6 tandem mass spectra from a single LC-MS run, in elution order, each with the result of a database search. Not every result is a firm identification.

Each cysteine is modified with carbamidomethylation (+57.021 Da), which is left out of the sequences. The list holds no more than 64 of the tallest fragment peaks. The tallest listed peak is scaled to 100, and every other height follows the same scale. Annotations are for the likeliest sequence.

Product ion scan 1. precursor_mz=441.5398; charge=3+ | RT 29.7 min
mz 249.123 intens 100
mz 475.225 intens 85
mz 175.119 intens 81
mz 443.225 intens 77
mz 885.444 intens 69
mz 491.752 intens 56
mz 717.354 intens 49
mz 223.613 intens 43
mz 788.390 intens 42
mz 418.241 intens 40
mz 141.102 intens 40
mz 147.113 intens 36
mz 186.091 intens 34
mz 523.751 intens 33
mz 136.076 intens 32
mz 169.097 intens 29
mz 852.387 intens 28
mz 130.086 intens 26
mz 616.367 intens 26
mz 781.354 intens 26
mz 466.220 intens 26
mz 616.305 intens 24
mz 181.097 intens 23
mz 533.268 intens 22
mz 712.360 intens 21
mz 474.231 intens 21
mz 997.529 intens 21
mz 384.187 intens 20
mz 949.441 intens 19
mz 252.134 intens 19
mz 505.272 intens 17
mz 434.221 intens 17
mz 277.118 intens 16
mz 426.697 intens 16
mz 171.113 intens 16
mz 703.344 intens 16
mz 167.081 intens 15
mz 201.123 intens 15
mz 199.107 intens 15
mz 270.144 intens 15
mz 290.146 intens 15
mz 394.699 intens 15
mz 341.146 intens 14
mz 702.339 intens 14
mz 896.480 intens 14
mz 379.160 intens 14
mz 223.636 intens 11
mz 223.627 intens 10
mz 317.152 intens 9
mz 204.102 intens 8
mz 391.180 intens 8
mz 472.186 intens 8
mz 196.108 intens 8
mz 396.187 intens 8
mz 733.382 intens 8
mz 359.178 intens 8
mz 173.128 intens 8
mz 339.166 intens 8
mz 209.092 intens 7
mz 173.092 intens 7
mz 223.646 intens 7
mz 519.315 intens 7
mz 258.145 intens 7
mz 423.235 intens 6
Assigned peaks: none made
Top hit: no peptide assigned
Precursor neutral mass: 1321.598 Da
A peptide near this m/z would explain some peaks: RTESIDLSKDR [z=3] - 175.119 y1, 290.146 y2, 418.241 y3, 474.231 b4, 505.272 y4, 702.339 b6, 733.382 y6

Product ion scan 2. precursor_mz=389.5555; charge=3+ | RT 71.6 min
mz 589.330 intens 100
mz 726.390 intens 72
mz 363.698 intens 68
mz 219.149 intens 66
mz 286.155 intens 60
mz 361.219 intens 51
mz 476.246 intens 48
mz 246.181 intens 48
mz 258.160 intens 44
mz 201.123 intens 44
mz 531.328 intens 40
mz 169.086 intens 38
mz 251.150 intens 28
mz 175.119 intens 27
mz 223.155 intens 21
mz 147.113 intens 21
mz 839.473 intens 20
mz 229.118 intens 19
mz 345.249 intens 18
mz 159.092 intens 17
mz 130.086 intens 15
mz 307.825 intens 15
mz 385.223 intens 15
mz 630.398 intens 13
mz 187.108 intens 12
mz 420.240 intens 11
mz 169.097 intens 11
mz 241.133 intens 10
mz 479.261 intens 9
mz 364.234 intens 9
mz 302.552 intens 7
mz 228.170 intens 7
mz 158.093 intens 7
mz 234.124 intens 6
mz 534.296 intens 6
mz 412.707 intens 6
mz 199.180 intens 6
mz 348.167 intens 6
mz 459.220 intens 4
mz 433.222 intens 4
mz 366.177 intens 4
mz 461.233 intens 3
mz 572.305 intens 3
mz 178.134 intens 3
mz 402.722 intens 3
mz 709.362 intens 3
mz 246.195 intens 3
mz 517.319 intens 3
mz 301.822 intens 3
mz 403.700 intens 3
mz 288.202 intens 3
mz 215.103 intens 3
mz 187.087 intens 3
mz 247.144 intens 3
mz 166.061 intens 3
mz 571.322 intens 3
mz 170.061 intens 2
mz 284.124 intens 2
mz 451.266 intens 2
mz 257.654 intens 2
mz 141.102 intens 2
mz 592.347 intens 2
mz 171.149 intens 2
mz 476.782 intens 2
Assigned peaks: none made
Top hit: no reliable match
Precursor neutral mass: 1165.645 Da

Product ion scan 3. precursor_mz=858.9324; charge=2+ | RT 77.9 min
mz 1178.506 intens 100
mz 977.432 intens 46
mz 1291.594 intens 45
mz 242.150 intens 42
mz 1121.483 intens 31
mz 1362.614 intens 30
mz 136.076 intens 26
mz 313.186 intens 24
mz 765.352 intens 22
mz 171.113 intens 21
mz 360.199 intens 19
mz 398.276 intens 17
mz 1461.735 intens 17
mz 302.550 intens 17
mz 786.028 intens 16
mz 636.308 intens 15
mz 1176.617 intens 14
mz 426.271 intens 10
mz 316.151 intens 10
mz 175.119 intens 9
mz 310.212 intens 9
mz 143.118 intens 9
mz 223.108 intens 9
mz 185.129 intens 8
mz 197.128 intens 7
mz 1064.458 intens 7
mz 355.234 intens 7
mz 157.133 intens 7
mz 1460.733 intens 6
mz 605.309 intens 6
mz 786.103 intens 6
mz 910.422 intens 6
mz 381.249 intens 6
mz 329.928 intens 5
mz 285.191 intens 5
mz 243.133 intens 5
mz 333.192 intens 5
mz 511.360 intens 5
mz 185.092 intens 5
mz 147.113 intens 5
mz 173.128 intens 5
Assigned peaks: none made
Top hit: unknown
Precursor neutral mass: 1715.850 Da

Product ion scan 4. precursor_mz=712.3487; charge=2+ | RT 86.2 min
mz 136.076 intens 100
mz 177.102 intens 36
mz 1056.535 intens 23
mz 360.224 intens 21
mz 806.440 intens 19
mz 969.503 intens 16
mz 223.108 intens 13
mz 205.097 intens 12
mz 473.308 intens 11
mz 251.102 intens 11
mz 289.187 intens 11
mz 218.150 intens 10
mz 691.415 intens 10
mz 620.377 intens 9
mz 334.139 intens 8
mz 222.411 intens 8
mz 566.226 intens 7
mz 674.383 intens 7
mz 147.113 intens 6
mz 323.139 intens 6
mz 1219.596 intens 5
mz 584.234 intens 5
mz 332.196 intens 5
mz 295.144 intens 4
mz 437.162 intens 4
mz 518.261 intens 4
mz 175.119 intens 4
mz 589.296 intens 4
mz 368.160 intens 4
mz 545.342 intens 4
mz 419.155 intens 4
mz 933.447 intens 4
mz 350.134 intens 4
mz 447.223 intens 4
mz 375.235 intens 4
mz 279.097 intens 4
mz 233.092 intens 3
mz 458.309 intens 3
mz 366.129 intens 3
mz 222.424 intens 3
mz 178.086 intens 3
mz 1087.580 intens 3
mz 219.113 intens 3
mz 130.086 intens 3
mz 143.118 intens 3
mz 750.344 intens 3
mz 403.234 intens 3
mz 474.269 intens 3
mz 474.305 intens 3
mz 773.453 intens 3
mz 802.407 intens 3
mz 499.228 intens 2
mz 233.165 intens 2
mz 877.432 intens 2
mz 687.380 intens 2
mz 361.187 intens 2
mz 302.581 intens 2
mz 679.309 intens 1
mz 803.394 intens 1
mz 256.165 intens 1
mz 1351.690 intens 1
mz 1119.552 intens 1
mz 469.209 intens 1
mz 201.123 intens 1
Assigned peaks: none made
Top hit: unidentified
Precursor neutral mass: 1422.683 Da
A peptide near this m/z would explain some peaks: VAPTYHLYTPSEVEAVISR [z=3] - 175.119 y1, 375.235 y3, 474.305 y4, 545.342 y5, 674.383 y6, 773.453 y7

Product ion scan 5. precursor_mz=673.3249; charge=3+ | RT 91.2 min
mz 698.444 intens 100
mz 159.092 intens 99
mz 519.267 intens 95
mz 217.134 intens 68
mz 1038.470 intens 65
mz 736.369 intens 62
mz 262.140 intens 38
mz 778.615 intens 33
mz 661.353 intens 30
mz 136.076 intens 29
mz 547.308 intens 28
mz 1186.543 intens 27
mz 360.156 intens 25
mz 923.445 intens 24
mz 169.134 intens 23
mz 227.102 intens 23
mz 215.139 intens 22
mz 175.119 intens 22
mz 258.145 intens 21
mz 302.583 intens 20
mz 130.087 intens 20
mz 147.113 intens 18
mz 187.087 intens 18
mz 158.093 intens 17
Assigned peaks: 1038.470 y9, 736.369 b6, 262.140 y2, 661.353 y6, 136.076 Y immonium, 547.308 y5, 360.156 internal PFD, 923.445 y8, 130.087 y1-17, 147.113 y1
Top hit: YKMELAPFDDFNTALDK
Conf.: 90%
Alternative assignments: none found
Formula: C92H136N20O29S; Share of listed intensity explained: 37%; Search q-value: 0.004; Precursor neutral mass: 2016.953 Da

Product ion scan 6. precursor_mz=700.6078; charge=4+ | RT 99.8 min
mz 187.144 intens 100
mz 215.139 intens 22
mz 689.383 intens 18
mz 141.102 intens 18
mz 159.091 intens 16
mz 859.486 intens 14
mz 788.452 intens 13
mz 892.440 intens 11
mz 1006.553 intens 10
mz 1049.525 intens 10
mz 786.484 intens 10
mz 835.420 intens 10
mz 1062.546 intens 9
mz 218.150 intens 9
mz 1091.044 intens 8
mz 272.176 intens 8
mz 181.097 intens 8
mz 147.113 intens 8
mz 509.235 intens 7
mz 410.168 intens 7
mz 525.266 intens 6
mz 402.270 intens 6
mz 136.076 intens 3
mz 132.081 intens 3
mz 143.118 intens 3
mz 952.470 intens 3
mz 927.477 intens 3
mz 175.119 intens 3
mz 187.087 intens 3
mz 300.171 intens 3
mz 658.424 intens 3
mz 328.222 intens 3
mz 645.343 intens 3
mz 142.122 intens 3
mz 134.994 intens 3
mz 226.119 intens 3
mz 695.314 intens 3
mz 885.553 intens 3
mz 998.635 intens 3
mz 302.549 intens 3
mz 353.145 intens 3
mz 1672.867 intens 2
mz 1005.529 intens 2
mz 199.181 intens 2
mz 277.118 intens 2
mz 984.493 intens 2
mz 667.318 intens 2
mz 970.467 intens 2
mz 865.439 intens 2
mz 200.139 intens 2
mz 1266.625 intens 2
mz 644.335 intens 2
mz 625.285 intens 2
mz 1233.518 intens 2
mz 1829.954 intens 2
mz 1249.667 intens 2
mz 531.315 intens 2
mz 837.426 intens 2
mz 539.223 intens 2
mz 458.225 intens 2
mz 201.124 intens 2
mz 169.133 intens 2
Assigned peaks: none made
Top hit: none found
Precursor neutral mass: 2798.402 Da

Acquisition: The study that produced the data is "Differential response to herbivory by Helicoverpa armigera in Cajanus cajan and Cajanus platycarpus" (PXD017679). The origin of the sample is Cajanus cajan. Recorded for this sample: material: leaf. The sample was digested using trypsin. Spectrometer: Q Exactive HF.